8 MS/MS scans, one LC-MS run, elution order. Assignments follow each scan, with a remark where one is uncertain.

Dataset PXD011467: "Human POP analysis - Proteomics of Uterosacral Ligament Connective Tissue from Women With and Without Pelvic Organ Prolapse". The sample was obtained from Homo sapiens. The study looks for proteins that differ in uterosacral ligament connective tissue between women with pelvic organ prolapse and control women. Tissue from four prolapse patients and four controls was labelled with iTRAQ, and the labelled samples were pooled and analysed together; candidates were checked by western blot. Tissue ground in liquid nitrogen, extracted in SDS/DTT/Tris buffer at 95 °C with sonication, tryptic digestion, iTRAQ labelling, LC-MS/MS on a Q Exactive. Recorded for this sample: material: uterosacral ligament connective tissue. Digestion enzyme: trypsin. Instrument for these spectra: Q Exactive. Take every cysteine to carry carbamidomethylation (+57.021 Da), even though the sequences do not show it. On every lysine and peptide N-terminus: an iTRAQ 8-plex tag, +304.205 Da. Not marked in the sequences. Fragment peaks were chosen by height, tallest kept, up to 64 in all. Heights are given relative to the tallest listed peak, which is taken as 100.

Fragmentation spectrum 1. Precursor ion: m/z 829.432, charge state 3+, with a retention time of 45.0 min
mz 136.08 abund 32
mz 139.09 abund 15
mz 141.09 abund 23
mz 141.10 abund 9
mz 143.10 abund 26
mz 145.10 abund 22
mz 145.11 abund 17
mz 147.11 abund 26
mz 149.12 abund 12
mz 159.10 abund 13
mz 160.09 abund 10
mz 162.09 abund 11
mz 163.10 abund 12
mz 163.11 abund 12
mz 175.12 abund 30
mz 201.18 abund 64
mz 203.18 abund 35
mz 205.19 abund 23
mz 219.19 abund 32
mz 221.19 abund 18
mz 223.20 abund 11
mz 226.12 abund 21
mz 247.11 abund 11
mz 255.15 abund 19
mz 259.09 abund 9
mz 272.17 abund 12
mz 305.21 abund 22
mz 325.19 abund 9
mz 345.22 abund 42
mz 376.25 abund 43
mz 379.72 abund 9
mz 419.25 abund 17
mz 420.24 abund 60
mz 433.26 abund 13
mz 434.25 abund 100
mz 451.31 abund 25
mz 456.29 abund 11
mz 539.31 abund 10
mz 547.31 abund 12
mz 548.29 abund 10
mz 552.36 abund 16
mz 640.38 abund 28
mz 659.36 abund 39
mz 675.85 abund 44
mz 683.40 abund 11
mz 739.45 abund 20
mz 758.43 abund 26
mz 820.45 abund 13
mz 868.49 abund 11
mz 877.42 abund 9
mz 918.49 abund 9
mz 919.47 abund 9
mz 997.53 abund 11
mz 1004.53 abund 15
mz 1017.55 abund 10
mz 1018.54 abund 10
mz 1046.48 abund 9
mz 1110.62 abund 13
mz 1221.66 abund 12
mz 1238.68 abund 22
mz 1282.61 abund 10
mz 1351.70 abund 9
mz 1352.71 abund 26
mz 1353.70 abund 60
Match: EPQVYTLPPSQEEMTK as its M+1 isotope - 70% / EPQVYTLPPSQ(+0.98)EEMTK - 10%
Measured neutral mass: 2485.274 Da (M+1 peak)
Peak assignments (first sequence):
451.31 y1
552.36 y2
683.40 y3
675.85 y9 2+
434.25 b1
659.36 b3
758.43 b4
1004.53 b6-H2O
325.19 int PQV
136.08 imm(Y)
305.21 whole tag

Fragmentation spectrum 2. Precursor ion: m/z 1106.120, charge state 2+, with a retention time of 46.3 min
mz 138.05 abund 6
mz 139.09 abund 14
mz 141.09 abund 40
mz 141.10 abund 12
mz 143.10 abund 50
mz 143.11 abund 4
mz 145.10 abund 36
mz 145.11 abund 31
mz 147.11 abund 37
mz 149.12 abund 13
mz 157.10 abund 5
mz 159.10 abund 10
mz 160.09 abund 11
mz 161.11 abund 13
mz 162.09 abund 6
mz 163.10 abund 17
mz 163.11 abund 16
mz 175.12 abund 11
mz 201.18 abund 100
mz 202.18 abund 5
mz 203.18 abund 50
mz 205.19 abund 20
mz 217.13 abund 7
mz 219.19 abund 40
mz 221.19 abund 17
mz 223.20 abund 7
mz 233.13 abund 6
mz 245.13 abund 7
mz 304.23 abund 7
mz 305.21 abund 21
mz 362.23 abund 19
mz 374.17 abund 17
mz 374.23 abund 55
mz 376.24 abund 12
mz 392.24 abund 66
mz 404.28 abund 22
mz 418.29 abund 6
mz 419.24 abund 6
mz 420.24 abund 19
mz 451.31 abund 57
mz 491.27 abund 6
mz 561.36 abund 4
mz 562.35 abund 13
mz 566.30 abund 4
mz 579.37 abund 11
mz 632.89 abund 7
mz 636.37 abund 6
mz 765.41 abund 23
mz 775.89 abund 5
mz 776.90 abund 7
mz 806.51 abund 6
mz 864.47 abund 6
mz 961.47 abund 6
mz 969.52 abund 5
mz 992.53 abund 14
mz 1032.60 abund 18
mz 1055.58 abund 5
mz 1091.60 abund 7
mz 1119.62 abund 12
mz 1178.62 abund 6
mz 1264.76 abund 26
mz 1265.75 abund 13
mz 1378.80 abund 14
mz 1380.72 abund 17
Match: SPFEVQVSPEAGVQK as its M+1 isotope - 99%
Theoretical neutral mass: 2209.2204 Da
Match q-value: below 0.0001
Protein match: Filamin-C (FLNC, Q14315)
Taxon: Homo sapiens
Measured neutral mass: 2210.225 Da (M+1 peak)
Residues the ladder does not order: P2-F3, P9-E10, A11-V13
Peak assignments:
451.31 y1
579.37 y2
806.51 y5
1032.60 y7
1119.62 y8
392.24 b1
636.37 b3
765.41 b4
864.47 b5
992.53 b6
1091.60 b7
1178.62 b8
561.36 y2-H2O
562.35 y2-NH3
374.17 int PFE
305.21 whole tag

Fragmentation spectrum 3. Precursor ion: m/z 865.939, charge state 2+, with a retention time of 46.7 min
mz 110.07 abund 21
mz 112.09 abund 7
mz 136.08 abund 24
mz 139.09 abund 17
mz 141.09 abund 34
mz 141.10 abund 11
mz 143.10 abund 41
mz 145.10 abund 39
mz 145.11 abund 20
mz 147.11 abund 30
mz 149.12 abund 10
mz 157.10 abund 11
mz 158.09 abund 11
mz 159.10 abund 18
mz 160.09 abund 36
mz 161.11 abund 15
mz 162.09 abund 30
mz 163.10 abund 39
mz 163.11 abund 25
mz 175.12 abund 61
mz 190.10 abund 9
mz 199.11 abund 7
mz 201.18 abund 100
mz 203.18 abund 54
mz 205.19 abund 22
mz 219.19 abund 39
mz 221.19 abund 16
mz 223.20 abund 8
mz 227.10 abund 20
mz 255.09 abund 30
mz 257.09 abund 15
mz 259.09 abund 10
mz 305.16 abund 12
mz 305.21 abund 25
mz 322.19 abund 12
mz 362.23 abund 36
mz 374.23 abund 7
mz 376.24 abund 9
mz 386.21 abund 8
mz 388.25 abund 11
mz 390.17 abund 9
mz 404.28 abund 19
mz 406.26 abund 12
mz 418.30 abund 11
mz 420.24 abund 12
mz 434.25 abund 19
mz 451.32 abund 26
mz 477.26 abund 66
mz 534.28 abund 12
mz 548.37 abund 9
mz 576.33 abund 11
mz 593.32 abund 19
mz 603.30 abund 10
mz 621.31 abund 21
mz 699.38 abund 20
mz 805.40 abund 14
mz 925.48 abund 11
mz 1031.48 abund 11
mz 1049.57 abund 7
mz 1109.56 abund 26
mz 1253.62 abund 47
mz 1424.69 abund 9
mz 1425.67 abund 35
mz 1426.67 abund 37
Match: GDGSPSPEYTLFR as its M+1 isotope - 99%
Theoretical neutral mass: 1728.8626 Da
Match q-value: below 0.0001
Protein match: Basal cell adhesion molecule (BCAM, P50895)
Taxon: Homo sapiens
Measured neutral mass: 1729.863 Da (M+1 peak)
Residues the ladder does not order: P5-S6, P7-E8, Y9-L11
Peak assignments:
175.12 y1
322.19 y2
699.38 y5
925.48 y7
1109.56 y9
1253.62 y11
362.23 b1
477.26 b2
534.28 b3
621.31 b4
805.40 b6
1031.48 b8
158.09 y1-NH3
305.16 y2-NH3
603.30 b4-H2O
593.32 a4
390.17 int PEY
112.09 imm(R-NH3)
136.08 imm(Y)

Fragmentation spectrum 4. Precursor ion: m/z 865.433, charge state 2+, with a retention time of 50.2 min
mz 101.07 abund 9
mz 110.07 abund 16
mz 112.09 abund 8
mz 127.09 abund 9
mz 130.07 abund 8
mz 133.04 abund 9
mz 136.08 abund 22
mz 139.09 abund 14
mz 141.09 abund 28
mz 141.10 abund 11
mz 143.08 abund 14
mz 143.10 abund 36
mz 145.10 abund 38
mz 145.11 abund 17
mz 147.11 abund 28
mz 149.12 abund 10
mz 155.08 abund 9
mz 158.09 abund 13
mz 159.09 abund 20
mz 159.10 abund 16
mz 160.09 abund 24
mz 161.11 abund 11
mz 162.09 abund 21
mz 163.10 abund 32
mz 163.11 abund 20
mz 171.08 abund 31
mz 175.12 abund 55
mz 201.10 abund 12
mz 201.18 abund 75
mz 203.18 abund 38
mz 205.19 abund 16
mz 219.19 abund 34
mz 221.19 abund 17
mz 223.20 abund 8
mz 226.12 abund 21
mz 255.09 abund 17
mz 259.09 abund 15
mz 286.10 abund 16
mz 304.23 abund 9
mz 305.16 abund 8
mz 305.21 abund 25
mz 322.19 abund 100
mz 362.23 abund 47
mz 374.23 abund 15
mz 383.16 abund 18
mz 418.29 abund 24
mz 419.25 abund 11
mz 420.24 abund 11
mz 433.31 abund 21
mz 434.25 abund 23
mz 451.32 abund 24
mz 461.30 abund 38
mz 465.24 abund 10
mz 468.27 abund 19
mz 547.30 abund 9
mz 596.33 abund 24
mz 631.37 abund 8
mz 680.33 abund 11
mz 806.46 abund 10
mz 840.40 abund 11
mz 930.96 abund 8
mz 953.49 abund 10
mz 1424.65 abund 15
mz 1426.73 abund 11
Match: CQSLQEELDFR as its M+1 isotope - 45%
Measured neutral mass: 1728.851 Da (M+1 peak)
Peak assignments:
175.12 y1
322.19 y2
465.24 b1
680.33 b3
158.09 y1-NH3
305.16 y2-NH3
101.07 imm(Q)
112.09 imm(R-NH3)
133.04 imm(C(cam))

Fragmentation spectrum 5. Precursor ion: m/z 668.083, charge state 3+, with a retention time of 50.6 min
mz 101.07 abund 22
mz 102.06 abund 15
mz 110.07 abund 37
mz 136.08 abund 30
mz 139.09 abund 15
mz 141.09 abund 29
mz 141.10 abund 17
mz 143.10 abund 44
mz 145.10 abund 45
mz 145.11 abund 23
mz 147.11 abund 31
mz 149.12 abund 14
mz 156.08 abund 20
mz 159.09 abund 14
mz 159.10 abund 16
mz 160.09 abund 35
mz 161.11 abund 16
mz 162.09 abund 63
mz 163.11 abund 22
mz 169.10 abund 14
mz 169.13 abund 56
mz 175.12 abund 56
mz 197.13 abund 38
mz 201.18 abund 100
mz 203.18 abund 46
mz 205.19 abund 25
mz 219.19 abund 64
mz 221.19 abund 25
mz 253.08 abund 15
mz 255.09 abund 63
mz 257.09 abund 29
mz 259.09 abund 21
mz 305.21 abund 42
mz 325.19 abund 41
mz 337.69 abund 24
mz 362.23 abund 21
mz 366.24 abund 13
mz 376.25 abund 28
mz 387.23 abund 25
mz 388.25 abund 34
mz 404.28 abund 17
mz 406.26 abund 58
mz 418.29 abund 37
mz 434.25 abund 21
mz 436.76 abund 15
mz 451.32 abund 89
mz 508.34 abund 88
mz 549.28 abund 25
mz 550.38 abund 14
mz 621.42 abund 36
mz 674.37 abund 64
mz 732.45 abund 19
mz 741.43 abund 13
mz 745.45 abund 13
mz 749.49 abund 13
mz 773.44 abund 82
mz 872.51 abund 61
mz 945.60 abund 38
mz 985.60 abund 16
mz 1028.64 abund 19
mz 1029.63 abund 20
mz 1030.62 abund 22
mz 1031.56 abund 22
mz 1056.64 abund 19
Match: TPNGVVLAPVQLGK as its M+1 isotope - 99%
Theoretical neutral mass: 2000.2244 Da
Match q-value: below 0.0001
Protein match: Cytoplasmic dynein 1 heavy chain 1 (DYNC1H1, Q14204)
Taxon: Homo sapiens
Measured neutral mass: 2001.227 Da (M+1 peak)
Residues the ladder does not order: P2-G4, P9-V10
Peak assignments:
451.32 y1
508.34 y2
621.42 y3
749.49 y4
945.60 y6
406.26 b1
674.37 b4
773.44 b5
872.51 b6
985.60 b7
1056.64 b8
732.45 y4-NH3
745.45 a5
1028.64 a8
325.19 int PVQ
101.07 imm(Q)
305.21 whole tag

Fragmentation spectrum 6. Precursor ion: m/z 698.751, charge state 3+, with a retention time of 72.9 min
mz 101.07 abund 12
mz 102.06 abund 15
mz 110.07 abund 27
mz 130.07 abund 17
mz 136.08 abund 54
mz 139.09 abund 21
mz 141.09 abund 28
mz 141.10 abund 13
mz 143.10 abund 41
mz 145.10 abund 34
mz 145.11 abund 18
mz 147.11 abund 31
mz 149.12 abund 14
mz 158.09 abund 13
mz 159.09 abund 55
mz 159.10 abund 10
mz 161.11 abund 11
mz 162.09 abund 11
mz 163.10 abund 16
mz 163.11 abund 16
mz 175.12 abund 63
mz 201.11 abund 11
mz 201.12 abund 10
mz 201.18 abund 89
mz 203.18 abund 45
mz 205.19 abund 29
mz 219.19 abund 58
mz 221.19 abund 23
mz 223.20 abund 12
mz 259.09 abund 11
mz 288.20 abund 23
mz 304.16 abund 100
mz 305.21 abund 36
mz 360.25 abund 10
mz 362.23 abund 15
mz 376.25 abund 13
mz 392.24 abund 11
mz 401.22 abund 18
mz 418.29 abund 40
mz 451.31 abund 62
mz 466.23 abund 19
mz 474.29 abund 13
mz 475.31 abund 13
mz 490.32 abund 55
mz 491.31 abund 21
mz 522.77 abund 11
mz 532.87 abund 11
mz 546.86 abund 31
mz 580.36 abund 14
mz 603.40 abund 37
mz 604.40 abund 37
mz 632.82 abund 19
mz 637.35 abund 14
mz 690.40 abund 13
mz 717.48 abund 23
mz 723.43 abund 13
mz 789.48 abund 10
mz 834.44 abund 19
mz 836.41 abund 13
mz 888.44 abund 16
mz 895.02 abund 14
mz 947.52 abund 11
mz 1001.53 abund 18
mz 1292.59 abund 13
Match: LKEILLQVEDER as its M+1 isotope - 99%
Theoretical neutral mass: 2092.2353 Da
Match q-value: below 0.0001
Protein match: Myosin-11 (MYH11, P35749)
Taxon: Homo sapiens
Measured neutral mass: 2093.231 Da (M+1 peak)
Residues the ladder does not order: K2-E3, L6-D10
Peak assignments:
175.12 y1
304.16 y2
888.44 y7
418.29 b1
490.32 b3 2+
546.86 b4 2+
603.40 b5 2+
158.09 y1-NH3
101.07 imm(Q)
102.06 imm(E)
305.21 whole tag

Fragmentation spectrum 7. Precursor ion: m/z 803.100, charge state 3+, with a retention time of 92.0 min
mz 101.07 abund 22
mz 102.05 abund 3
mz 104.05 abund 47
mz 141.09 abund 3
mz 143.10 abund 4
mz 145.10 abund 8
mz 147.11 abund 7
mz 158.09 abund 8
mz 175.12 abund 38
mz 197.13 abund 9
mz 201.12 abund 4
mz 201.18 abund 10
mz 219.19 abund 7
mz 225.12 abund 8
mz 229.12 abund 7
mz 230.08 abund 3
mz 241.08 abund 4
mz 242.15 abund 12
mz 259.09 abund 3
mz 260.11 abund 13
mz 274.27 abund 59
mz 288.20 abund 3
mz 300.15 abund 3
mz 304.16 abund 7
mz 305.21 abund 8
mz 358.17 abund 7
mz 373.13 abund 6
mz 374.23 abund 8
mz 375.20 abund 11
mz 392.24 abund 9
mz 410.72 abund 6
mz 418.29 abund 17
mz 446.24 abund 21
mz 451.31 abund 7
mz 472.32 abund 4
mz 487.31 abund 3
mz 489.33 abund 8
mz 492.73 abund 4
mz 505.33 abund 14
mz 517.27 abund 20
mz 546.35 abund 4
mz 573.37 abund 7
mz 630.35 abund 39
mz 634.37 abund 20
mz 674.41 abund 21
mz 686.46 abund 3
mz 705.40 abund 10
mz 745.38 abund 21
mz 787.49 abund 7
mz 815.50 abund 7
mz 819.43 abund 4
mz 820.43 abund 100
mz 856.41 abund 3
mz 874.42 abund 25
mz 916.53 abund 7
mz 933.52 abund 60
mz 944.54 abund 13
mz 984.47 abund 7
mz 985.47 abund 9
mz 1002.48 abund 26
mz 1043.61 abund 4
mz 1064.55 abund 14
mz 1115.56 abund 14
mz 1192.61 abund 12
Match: LAGQLESMNDVEELTALLR as its M+1 isotope - 98%
Theoretical neutral mass: 2405.2779 Da
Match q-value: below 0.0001
Protein match: Smoothelin (SMTN, P53814)
Taxon: Homo sapiens
Measured neutral mass: 2406.278 Da (M+1 peak)
Residues the ladder does not order: S7-D10, A16-L17
Peak assignments:
175.12 y1
288.20 y2
472.32 y4
573.37 y5
686.46 y6
815.50 y7
944.54 y8
1043.61 y9
418.29 b1
489.33 b2
546.35 b3
674.41 b4
787.49 b5
916.53 b6
158.09 y1-NH3
101.07 imm(Q)
102.05 imm(E)
104.05 imm(M)

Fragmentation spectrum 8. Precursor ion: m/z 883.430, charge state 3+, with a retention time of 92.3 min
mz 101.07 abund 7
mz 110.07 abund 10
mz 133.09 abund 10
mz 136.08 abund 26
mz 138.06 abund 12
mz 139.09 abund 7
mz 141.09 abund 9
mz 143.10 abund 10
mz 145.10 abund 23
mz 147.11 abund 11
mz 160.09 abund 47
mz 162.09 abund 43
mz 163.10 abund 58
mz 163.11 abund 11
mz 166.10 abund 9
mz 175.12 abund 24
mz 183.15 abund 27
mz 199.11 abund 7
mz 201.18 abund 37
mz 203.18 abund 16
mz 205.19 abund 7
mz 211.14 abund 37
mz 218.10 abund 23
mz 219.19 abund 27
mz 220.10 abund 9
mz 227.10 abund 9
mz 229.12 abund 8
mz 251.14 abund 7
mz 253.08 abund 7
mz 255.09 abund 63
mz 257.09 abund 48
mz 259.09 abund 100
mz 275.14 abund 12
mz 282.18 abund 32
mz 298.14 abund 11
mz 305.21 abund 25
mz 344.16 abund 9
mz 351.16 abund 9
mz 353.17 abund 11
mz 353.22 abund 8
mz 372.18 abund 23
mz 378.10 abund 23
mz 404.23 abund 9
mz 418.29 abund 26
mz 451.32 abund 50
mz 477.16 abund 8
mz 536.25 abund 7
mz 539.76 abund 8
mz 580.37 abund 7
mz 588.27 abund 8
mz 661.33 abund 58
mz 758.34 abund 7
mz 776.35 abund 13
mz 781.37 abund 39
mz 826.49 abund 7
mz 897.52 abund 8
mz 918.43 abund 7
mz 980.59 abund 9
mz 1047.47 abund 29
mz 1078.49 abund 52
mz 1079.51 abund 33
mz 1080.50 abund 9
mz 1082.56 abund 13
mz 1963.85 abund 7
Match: M(+15.99)EAEPAEPLAAAVEAAN(+0.98)GAEQTR as its M+1 isotope - 55%
Measured neutral mass: 2647.268 Da (M+1 peak)
Peak assignments:
175.12 y1
404.23 y3
661.33 y6
776.35 y7
918.43 y9
1047.47 y10
781.37 b4
1078.49 b7
758.34 y7-H2O
101.07 imm(Q)